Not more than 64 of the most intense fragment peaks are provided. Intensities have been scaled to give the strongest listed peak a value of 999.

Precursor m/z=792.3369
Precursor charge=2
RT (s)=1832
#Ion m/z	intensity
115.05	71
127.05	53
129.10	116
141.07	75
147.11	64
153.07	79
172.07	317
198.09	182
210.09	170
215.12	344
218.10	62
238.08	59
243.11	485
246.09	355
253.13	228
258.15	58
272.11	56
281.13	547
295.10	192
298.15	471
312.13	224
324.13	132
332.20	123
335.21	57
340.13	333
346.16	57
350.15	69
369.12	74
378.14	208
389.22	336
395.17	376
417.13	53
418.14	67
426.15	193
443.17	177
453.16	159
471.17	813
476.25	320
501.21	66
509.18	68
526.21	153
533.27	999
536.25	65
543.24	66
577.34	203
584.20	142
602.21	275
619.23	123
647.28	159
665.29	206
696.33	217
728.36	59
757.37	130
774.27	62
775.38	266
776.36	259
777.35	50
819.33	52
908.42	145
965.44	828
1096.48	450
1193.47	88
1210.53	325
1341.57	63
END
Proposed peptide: GGGAMNMGDPYGSGGQK
ID confidence: very strong, 99%
Elemental formula: C63H98N20O24S2 | Mass error: +5.6 ppm | Explained intensity: 56% | From protein: Splicing factor, proline- and glutamine-rich (SFPQ, P23246) | Protein's organism: Homo sapiens | Residues whose order the peaks leave open: D9-P10, G15-Q16
Fragment ions:
147.11  y1
332.20  y3
389.22  y4
476.25  y5
533.27  y6
696.33  y7
908.42  y9
965.44  y10
1096.48  y11
1210.53  y12
1341.57  y13
115.05  b2
172.07  b3
243.11  b4
619.23  b7
129.10  y1-H2O
258.15  y2-NH3
775.38  y8-H2O
776.36  y8-NH3
471.17  b6-NH3
602.21  b7-NH3
215.12  a4
218.10  internal MN-CO
246.09  internal MN
418.14  internal NMGD

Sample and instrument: Species sampled: Homo sapiens. Dissociation method: HCD.